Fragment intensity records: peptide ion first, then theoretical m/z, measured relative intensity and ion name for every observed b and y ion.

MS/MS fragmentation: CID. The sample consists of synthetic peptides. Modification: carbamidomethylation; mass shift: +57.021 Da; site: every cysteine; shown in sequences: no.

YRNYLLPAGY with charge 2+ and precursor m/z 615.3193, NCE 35
(182.081, 81) y1+
(239.103, 306) y2+
(310.140, 141) y3+
(320.172, 197) b2+
(407.193, 9956) y4+
(412.227, 26) b6++
(460.753, 238) b7++
(496.272, 230) b8++
(520.277, 1494) y5+
(524.782, 1416) b9++
(533.788, 17) y9++
(633.361, 72) y6+
(710.362, 1558) b5+
(823.446, 10000) b6+
(910.467, 29) y8+
(920.499, 33) b7+
(991.536, 471) b8+
(1048.557, 295) b9+

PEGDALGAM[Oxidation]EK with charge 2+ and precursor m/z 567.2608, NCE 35
(227.103, 2983) b2+
(276.128, 693) y5++
(276.155, 693) y2+
(284.124, 926) b3+
(368.189, 167) y7++
(399.151, 5083) b4+
(423.191, 1059) y3+
(454.213, 390) y9++
(470.188, 1383) b5+
(494.228, 1444) y4+
(518.734, 1063) y10++
(551.249, 8032) y5+
(583.272, 2219) b6+
(640.294, 381) b7+
(664.333, 3213) y6+
(711.331, 612) b8+
(735.371, 4524) y7+
(850.398, 782) y8+
(858.366, 468) b9+
(907.419, 10000) y9+
(987.409, 1313) b10+
(1036.462, 1982) y10+

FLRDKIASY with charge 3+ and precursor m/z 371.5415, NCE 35
(182.081, 3445) y1+
(209.134, 120) b3++
(261.160, 254) b2+
(266.648, 544) b4++
(269.113, 595) y2+
(291.168, 12) y5++
(330.695, 211) b5++
(340.150, 94) y3+
(348.682, 166) y6++
(387.237, 350) b6++
(417.261, 2336) b3+
(422.756, 1578) b7++
(426.732, 1633) y7++
(453.234, 462) y4+
(466.272, 10000) b8++
(483.274, 1857) y8++
(532.288, 98) b4+
(581.329, 216) y5+
(660.383, 57) b5+
(696.356, 46) y6+
(773.467, 53) b6+
(844.504, 9) b7+
(931.536, 2) b8+

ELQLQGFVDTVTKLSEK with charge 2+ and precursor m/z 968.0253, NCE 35
(363.187, 1198) y3+
(371.193, 1212) b3+
(453.269, 26) y8++
(476.271, 1318) y4+
(484.277, 701) b4+
(560.316, 140) y10++
(604.366, 1051) y5+
(612.335, 831) b5+
(662.361, 505) y12++
(669.357, 494) b6+
(705.414, 1891) y6+
(726.391, 693) y13++
(730.393, 152) b13++
(782.933, 2556) y14++
(804.483, 1158) y7+
(816.425, 828) b7+
(830.451, 391) b15++
(846.962, 1508) y15++
(903.504, 1495) y16++
(905.530, 5132) y8+
(915.493, 2041) b8+
(1020.557, 4792) y9+
(1030.520, 997) b9+
(1119.626, 3530) y10+
(1131.568, 438) b10+
(1230.636, 410) b11+
(1266.694, 2460) y11+
(1323.715, 10000) y12+
(1331.684, 403) b12+
(1451.774, 2341) y13+
(1459.779, 361) b13+
(1564.858, 1400) y14+
(1572.863, 1256) b14+
(1659.895, 758) b15+
(1692.917, 290) y15+
(1788.938, 632) b16+

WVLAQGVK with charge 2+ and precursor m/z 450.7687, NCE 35
(147.113, 124) y1+
(246.181, 35) y2+
(286.155, 3567) b2+
(303.203, 199) y3+
(308.195, 5) y6++
(357.729, 1) y7++
(399.239, 539) b3+
(431.261, 170) y4+
(470.276, 97) b4+
(502.298, 1191) y5+
(598.335, 142) b5+
(615.382, 10000) y6+
(655.356, 35) b6+
(714.451, 559) y7+
(754.425, 160) b7+

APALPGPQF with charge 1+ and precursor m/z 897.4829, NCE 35
(294.145, 43) y2+
(353.218, 51) b4+
(391.198, 1141) y3+
(448.219, 303) y4+
(450.271, 56) b5+
(507.293, 244) b6+
(545.272, 10000) y5+
(604.345, 26) b7+
(658.356, 1445) y6+
(729.393, 64) y7+
(732.404, 540) b8+
(826.446, 140) y8+